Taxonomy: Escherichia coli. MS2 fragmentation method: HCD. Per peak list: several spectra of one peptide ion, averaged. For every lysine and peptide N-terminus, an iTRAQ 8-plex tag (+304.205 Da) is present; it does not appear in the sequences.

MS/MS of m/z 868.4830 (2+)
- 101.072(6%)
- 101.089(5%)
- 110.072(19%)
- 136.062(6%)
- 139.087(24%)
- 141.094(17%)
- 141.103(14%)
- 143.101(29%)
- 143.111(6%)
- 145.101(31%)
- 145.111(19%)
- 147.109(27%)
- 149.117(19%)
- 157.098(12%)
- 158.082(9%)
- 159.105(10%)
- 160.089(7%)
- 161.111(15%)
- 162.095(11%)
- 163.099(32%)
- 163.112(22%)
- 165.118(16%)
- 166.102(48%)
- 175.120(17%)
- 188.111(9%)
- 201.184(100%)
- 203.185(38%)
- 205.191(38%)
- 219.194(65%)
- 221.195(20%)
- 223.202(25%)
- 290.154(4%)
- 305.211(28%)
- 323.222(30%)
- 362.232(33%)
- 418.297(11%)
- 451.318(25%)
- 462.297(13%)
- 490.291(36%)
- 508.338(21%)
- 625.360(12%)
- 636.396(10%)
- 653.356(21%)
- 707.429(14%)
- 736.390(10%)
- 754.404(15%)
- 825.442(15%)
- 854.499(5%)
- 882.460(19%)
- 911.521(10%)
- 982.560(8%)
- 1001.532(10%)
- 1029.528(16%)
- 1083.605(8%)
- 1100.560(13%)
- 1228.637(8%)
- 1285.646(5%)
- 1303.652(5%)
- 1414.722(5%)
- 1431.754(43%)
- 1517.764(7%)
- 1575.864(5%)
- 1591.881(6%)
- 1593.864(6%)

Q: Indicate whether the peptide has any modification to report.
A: Nope.

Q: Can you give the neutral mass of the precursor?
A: The expression (m/z − 1.00728) × 2 evaluates to 1734.951 Da.

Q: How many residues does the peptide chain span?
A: Length: 11 residues.

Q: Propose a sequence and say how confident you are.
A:
* GQYTAGFAQGK (confidence 99%)

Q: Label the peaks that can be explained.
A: 451.318 [y1], 508.338 [y2], 636.396 [y3], 707.429 [y4], 854.499 [y5], 911.521 [y6], 982.560 [y7], 1083.605 [y8], 362.232 [b1], 490.291 [b2], 653.356 [b3], 754.404 [b4], 825.442 [b5], 882.460 [b6], 1029.528 [b7], 1100.560 [b8], 1228.637 [b9], 1285.646 [b10], 736.390 [b4-H2O], 462.297 [a2], 625.360 [a3], 1001.532 [a7], 101.072 [imm. Q], 305.211 [cleaved tag]

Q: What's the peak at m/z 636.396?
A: At m/z 636.396: y3, corresponding to the last 3 residues (QGK), charge 1+.

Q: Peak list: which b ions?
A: b1, b2, b3, b4, b5, b6, b7, b8, b9 and b10.